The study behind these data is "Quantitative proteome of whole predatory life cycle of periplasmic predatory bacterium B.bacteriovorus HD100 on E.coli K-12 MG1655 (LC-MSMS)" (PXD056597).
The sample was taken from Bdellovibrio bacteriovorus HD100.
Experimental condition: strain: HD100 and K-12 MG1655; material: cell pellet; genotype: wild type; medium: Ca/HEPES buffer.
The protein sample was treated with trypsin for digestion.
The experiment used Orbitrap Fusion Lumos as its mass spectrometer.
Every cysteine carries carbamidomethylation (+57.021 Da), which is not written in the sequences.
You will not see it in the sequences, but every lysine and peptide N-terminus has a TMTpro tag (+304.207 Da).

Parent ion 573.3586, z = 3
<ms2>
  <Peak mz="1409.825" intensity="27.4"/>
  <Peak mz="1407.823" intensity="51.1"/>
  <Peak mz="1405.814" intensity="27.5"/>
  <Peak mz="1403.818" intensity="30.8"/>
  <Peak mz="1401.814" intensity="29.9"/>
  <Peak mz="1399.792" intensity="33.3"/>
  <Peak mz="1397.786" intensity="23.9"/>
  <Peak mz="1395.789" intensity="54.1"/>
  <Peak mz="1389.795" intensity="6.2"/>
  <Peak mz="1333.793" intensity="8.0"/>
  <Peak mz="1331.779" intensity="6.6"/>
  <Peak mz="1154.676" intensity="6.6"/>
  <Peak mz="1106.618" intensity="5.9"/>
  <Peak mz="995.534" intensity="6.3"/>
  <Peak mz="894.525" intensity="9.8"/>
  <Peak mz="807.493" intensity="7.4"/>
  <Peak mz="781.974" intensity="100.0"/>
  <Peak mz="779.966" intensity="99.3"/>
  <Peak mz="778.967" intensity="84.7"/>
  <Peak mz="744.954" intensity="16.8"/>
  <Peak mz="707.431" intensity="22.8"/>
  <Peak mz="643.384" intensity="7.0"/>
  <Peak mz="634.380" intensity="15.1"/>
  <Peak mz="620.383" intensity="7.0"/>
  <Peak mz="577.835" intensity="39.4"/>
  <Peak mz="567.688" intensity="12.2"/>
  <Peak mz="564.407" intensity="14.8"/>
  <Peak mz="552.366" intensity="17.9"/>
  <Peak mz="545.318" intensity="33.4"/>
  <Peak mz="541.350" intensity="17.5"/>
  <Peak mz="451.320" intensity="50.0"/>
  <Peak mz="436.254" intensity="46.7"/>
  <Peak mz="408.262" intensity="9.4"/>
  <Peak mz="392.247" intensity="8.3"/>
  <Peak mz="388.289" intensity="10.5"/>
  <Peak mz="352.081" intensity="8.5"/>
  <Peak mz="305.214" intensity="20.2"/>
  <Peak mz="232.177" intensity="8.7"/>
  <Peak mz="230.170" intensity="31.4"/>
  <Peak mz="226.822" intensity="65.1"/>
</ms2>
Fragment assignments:
| m/z | ion |
|---|---|
| 451.320 | y1 +K |
| 564.407 | y2 +I |
| 807.493 | y4 +NE |
| 894.525 | y5 +S |
| 392.247 | b1 +S |
| 1154.676 | b5 |
| 577.835 | b5++ |
| 634.380 | b6++ +I |
| 567.688 | precursor-NH3+++ |
| 305.214 | whole tag |
Top candidate: SKSNEIK (confidence 0.99)
Modified residues: only the fixed ones; Error: -0.9 ppm; Explained intensity: 17%; Cleavages seen: 5 of 6; Source protein: Activator of Hsp90 ATPase homologue 1/2-like C-terminal domain-containing protein (Bd3667, Q6MH87); Residues: 5-11; Protein's organism: Bdellovibrio bacteriovorus; Order not shown by the fragments: N4-E5